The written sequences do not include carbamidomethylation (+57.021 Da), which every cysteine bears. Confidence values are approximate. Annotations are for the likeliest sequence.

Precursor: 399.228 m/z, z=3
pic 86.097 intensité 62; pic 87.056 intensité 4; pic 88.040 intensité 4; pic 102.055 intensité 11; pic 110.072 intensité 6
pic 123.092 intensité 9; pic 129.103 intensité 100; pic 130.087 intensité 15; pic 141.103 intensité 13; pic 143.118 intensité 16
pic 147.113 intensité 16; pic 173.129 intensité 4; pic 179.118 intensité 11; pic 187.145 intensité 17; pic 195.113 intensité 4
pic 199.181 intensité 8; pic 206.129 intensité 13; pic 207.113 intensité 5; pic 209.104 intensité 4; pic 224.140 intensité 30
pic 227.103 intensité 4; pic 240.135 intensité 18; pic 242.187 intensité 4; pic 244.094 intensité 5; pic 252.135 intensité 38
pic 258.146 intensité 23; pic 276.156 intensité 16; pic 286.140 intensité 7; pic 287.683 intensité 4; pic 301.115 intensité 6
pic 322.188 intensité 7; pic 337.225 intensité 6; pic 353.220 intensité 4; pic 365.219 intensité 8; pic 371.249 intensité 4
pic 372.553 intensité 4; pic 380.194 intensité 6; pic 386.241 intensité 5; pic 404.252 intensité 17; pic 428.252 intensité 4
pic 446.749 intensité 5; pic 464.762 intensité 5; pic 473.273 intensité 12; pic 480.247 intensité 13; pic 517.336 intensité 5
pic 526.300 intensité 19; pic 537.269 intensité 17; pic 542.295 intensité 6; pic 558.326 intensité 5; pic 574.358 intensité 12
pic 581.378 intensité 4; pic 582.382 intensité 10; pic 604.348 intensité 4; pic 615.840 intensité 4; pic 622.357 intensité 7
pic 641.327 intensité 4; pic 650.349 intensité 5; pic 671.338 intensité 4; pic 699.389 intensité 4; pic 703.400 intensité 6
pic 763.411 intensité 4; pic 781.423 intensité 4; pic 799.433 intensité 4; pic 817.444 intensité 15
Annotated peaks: 147.11 is y1 +K, 276.16 is y2 +E, 404.25 is y3 +K, 517.34 is y4 +L, 703.40 is y6 +AN[Deamidated], 380.19 is b3 +HLE, 129.10 is y1-H2O, 130.09 is y1-NH3, 258.15 is y2-H2O, 386.24 is y3-H2O, 428.25 is internal AN[Deamidated]LK, 86.10 is immonium L/I, 102.06 is immonium E, 110.07 is immonium H
Assignment: HLEIAN[Deamidated]LKEK [firm, 99%]
Chemical formula: C53H90N14O17; Cleavages seen: 6 of 9; Residues the ladder does not order: H1-E3, A5-N6

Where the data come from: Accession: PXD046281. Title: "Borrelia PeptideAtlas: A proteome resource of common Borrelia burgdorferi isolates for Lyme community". The sample under study is from Borreliella burgdorferi. Experimental condition: run type: fraction series; strain: B31-5A4; extract: total proteome, high pH reversed-phase fractionation; fraction: fraction 13.